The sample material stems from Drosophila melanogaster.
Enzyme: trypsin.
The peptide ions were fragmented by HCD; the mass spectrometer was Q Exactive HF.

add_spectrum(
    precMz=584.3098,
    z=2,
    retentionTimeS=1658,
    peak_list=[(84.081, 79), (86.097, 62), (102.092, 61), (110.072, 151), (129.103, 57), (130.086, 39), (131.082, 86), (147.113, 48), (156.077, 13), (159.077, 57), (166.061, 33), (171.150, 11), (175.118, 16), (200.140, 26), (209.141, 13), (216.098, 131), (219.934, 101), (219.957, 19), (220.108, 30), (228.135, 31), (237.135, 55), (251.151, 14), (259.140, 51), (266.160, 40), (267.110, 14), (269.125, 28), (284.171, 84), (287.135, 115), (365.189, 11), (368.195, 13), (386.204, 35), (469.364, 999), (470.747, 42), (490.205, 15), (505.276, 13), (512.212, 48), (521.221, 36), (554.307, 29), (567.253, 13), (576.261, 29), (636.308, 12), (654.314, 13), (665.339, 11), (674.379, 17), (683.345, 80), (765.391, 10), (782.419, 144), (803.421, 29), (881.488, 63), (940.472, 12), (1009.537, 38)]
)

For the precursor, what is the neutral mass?
It comes to 1166.605 Da, via (m/z − 1.00728) × 2.

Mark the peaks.
y1 at 147.113 | y2 at 284.171 | y5 at 554.307 | y6 at 683.345 | y7 at 782.419 | y8 at 881.488 | y10 at 1009.537 | y10++ at 505.276 | b2 at 159.077 | b3 at 216.098 | b4 at 287.135 | b5 at 386.204 | y1-H2O at 129.103 | y1-NH3 at 130.086 | y2-H2O at 266.160 | y6-H2O at 665.339 | y7-NH3 at 765.391 | b4-H2O at 269.125 | b5-H2O at 368.195 | a2 at 131.082 | a4 at 259.140 | internal-GAV at 228.135 | K-NH3 immonium at 84.081 | H immonium at 110.072

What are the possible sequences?
SAGAVVENGVHK
Est. probability: 0.99

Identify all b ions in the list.
b2, b3, b4 and b5.

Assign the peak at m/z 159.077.
The signal at m/z 159.077 corresponds to b2, namely the first 2 residues (SA), charge 1+.

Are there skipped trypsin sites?
Missed sites: 0.